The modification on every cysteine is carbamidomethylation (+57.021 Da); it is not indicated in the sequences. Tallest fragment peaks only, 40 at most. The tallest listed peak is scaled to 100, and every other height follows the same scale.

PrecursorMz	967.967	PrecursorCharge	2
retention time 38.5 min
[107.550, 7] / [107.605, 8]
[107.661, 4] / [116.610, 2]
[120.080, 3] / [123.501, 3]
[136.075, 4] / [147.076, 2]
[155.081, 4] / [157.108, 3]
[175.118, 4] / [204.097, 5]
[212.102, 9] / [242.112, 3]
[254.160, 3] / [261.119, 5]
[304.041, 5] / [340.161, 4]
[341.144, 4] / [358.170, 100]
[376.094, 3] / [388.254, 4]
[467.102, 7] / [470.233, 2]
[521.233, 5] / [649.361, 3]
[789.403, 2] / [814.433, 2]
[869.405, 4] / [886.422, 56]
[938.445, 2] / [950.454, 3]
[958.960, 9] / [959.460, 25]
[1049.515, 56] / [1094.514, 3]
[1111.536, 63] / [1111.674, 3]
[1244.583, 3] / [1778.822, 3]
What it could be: unidentified
Precursor neutral mass: 1933.919 Da

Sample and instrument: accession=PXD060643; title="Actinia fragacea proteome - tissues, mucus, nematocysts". Sampled organism(s): Actinia fragacea. Digestion enzyme: trypsin. MS instrument: Q Exactive HF | fragmentation: HCD.